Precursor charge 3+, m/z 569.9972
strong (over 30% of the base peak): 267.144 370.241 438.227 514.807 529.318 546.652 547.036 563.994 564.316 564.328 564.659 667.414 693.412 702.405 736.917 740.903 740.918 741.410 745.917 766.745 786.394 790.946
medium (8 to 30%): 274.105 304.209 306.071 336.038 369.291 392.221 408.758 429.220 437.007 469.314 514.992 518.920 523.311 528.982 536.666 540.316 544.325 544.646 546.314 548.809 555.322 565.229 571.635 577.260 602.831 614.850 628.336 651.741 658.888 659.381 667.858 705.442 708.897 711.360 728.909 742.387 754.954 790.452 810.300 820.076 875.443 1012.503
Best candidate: KVLKQVHPDTGISSKA
Probability: 99%
Other possibilities: nothing close
Mods: none
Chemical formula: C75H130N22O23
Share of listed intensity explained: 37%
Bond coverage: 8 of 15
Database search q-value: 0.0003
Precursor neutral mass: 1706.970 Da
Interpreted peaks: 274.105 -> internal DTG, 408.758 -> b7-NH3^2, 429.220 -> y9-H2O^2, 438.227 -> y9^2, 469.314 -> internal VLKQ, 523.311 -> b9^2, 563.994 -> precursor-H2O^3, 564.316 -> precursor-NH3^3, 564.328 -> precursor-H2O^3+i, 564.659 -> precursor-H2O^3+2i, 658.888 -> b12^2, 702.405 -> b13^2, 736.917 -> b14-H2O^2, 740.903 -> y14^2, 745.917 -> b14^2, 790.452 -> y15^2, 875.443 -> y9, 1012.503 -> y10

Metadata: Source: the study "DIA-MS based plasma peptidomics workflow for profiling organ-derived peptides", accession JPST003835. The sample under study is from Mus musculus. The sample: material: muscle; extract: endogenous peptide extract. The peptides under study were measured in the absence of a protease digestion step. The instrument in this experiment was timsTOF HT.